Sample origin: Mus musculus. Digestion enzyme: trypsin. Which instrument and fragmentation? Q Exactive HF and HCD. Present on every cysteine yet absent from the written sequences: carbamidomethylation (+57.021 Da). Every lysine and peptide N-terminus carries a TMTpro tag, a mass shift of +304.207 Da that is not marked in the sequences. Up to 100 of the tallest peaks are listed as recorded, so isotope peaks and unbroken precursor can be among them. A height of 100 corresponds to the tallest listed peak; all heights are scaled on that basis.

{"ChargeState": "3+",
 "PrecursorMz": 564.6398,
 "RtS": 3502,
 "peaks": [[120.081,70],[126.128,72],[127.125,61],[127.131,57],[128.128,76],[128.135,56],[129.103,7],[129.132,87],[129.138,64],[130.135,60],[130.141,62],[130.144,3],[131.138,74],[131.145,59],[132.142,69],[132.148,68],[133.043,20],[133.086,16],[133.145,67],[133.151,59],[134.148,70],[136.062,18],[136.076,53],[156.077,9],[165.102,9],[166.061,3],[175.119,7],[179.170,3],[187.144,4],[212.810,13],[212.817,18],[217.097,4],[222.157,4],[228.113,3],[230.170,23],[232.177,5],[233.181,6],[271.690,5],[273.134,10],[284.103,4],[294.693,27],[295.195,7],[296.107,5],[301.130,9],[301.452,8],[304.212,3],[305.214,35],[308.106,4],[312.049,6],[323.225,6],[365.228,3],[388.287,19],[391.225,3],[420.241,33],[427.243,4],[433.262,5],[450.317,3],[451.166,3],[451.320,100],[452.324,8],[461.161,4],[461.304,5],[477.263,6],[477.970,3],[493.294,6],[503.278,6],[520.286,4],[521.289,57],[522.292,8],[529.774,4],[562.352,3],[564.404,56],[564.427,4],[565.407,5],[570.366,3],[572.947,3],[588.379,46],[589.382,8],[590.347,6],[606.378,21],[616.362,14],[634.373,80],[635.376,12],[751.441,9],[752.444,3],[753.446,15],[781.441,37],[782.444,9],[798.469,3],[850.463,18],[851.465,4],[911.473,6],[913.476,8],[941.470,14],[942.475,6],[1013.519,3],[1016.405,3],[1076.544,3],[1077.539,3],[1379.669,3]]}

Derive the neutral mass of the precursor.
1690.898 Da, where the mass equals 3 times (m/z − 1.00728).

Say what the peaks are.
451.320	y1
588.379	y2
294.693	y2^2
751.441	y3
911.473	y4
529.774	y5^2
420.241	b1
521.289	b2
634.373	b3
781.441	b4
941.470	b5
570.366	y2-H2O
503.278	b2-H2O
616.362	b3-H2O
493.294	a2
606.378	a3
753.446	a4
913.476	a5
273.134	YH-CO internal
301.130	YH internal
308.106	FC internal
461.161	CYH internal
120.081	imm(F)
133.043	imm(C(cam))
136.076	imm(Y)
305.214	intact tag
126.128	reporter ion
127.125	reporter ion
127.131	reporter ion
128.128	reporter ion
128.135	reporter ion
129.132	reporter ion
129.138	reporter ion
130.135	reporter ion
130.141	reporter ion
130.144	reporter ion
131.138	reporter ion
131.145	reporter ion
132.142	reporter ion
132.148	reporter ion
133.145	reporter ion
133.151	reporter ion
134.148	reporter ion
295.195	y2^2+i
452.324	y1+i
522.292	b2+i
589.382	y2+i
635.376	b3+i
752.444	y3+i
782.444	b4+i
942.475	b5+i

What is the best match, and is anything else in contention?
#1 DTLFCYHK, 99%

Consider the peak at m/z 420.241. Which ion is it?
Identity of m/z 420.241: b1 - the first residue (D), charge 1+.